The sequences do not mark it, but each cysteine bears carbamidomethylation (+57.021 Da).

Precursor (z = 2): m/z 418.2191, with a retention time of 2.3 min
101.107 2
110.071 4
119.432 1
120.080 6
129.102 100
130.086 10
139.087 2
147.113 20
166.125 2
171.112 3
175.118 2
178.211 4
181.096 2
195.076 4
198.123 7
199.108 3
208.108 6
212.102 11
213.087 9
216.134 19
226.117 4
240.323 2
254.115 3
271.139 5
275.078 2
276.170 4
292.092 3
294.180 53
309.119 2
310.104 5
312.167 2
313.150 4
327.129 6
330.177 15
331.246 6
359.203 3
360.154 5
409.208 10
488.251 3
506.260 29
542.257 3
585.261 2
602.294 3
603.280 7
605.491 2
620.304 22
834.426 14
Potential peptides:
1. SKNPDFK (99%)
Modifications: none
Chemical formula: C37H58N10O12
Calculated mass: 834.4236 Da
Precursor mass error: +0.1 ppm
Bond coverage: 5 of 6
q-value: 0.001
Measured neutral mass: 834.424 Da
Stretches of unproven order: S1-K2
Interpreted peaks:
y1: 147.113
y2: 294.180
y3: 409.208
y4: 506.260
y5: 620.304
b2: 216.134
b3: 330.177
b5: 542.257
y1-H2O: 129.102
y1-NH3: 130.086
y2-H2O: 276.170
y4-H2O: 488.251
y5-H2O: 602.294
y5-NH3: 603.280
b2-H2O: 198.123
b2-NH3: 199.108
b3-H2O: 312.167
b3-NH3: 313.150
internal-NP: 212.102
internal-PD: 213.087
internal-NPD: 327.129
internal-PDF: 360.154
immonium K: 101.107
immonium F: 120.080

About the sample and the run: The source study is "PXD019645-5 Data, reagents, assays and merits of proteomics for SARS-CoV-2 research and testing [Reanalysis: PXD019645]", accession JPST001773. Peptides were generated by digestion with trypsin. Measured on Orbitrap Fusion Lumos.